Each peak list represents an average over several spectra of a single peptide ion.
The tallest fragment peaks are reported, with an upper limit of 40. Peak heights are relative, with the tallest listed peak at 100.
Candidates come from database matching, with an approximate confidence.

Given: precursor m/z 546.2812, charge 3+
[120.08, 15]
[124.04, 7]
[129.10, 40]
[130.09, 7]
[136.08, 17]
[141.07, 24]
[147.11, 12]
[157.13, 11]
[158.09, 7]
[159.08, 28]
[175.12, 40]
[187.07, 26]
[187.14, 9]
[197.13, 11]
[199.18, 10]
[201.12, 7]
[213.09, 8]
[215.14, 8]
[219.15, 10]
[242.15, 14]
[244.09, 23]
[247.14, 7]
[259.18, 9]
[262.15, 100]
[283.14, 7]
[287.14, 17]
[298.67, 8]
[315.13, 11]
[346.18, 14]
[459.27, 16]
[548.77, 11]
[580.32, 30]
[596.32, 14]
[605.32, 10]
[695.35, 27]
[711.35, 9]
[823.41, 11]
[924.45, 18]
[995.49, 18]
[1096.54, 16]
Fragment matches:
y1 +R	175.12
y4++ +YGK	262.15
y5 +G	580.32
y6 +N(deam)	695.35
y7 +Q	823.41
y8 +T	924.45
y9 +A	995.49
y10 +T	1096.54
y10++	548.77
y11++ +L	605.32
b2 +GE	187.07
b3 +G	244.09
b4 +A	315.13
y1-NH3	158.09
a2	159.08
a4	287.14
int. LT-CO	187.14
int. LT-H2O	197.13
int. LT	215.14
int. GAI	242.15
Y immonium	136.08
Rank 1: GEGAILTATQN(deam)GYGKR
ID confidence: 0.99
Modified residues: deamidation on N11
Elemental formula: C69H113N21O25
Order not fixed by the main ion series: G1-E2, Y13-K15

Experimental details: Source species: Escherichia coli. Dissociation method: HCD.